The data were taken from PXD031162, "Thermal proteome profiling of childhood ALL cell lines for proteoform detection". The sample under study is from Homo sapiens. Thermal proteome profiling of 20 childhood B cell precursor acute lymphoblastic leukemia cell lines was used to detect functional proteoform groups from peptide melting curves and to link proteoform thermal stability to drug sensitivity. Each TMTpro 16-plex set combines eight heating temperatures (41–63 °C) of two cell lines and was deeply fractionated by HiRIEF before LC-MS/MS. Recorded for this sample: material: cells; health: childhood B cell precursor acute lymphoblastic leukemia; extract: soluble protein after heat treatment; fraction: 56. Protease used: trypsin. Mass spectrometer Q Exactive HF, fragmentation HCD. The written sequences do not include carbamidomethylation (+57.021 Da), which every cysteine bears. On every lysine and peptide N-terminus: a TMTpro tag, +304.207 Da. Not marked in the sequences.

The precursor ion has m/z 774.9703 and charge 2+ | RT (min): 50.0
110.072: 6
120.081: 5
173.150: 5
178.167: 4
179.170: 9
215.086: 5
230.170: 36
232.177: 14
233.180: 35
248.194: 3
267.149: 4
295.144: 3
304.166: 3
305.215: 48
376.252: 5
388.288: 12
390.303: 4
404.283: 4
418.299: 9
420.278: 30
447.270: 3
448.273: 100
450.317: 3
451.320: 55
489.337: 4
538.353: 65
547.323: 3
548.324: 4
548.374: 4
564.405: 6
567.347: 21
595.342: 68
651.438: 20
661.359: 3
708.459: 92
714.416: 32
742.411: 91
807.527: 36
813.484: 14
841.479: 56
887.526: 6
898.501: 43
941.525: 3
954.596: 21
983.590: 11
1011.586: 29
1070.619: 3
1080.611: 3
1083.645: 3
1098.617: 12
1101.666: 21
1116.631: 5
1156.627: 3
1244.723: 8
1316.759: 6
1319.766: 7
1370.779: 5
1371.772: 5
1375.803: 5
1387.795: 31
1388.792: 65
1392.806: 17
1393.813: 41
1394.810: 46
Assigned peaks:
ion	m/z
Imm-F	120.081
internal-FF-CO	267.149
internal-FF	295.144
internal-FVG	304.166
intact tag	305.215
a1	420.278
b1	448.273
y1	451.320
y2	538.353
a2	567.347
b2	595.342
y3	651.438
y4	708.459
a3	714.416
b3	742.411
y5	807.527
a4	813.484
b4	841.479
b5	898.501
y6	954.596
a6	983.590
b6	1011.586
a7	1070.619
b7-H2O	1080.611
y7-H2O	1083.645
b7	1098.617
y7	1101.666
Top candidate: E[+14.0157]FFVGLSK
How sure: 90%
Lower-ranked matches: nothing close
Modified residues: methylation on E1; Mass error: +3.3 ppm; Cleavages seen: 7 of 7; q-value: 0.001; Order not fixed by the main ion series: none